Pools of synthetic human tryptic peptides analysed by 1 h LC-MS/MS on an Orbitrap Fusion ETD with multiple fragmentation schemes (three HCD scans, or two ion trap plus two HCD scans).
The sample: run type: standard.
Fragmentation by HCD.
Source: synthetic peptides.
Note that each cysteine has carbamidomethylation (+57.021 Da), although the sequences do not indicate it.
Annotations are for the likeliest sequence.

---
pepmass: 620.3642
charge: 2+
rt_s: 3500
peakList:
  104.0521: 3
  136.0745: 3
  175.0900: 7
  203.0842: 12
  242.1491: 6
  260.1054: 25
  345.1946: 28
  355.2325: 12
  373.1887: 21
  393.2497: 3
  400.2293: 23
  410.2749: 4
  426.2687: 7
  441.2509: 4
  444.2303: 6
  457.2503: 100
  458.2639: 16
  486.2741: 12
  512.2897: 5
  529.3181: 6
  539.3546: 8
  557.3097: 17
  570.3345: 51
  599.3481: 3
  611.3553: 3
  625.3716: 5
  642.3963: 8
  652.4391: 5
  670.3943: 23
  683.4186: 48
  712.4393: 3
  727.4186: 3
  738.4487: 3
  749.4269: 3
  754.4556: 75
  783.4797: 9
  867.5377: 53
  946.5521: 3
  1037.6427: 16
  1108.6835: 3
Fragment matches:
- 457.25: y5
- 754.46: y8
- 867.54: y9
- 570.33: y6
- 683.42: y7
- 345.19: a4
- 260.11: b3
- 400.23: y4
- 670.39: b7
- 373.19: b4
- 557.31: b6
- 1037.64: y11
- 486.27: b5
- 355.23: internal AGLL
- 203.08: b2
- 783.48: b8
- 642.40: a7
- 175.09: a2
- 242.15: internal AGL
- 529.32: a6
- 1108.68: y12
- 611.36: parent-H2O++
- 104.05: imm. M
Sequence: MAGLLALLGPAGR (very high, 99%)
Modified residues: none
Chemical formula: C55H98N16O14S
Error: -2.5 ppm
Intensity explained: 87%
Cleavages seen: 9 of 12
Neutral mass: 1238.714 Da